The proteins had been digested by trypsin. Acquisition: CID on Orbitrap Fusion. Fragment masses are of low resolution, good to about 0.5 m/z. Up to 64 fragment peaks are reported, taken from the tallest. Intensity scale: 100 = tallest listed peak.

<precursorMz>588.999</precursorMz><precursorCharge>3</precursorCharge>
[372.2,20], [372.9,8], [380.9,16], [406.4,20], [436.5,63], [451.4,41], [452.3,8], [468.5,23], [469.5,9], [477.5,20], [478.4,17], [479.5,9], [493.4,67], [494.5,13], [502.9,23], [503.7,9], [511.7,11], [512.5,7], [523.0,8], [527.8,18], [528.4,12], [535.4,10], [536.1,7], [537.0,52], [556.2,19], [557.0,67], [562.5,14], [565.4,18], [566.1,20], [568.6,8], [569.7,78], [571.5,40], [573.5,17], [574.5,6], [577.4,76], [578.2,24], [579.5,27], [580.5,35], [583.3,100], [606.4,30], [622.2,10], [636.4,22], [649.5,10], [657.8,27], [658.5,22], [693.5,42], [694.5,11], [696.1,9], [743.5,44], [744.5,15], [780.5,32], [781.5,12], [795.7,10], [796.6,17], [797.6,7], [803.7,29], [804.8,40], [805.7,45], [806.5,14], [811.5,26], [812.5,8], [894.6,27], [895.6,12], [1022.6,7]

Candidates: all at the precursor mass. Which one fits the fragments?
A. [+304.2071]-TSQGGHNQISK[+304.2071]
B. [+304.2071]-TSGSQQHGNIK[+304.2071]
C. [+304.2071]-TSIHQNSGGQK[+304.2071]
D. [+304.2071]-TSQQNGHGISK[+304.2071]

Candidate C.

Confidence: 0.99
Assignments: 583.3 = p-H2O^3 | 493.4 = b6^2 or b2 | 436.5 = b5^2 | 537.0 = b7^2 | 743.5 = b4 | 693.5 = y4 | 451.4 = y1 | 580.5 = y8^2 | 780.5 = y5 | 606.4 = b3 | 894.6 = y6 | 579.5 = y2 | 657.8 = b10^2 | 636.4 = y3 | 406.4 = b1 | 527.8 = b7-H2O^2 | 565.4 = b8^2 | 744.5 = b4 M+1 | 895.6 = y6 M+1 | 781.5 = y5 M+1 | 511.7 = y7^2 | 694.5 = y4 M+1 | 452.3 = y1 M+1 | 1022.6 = y7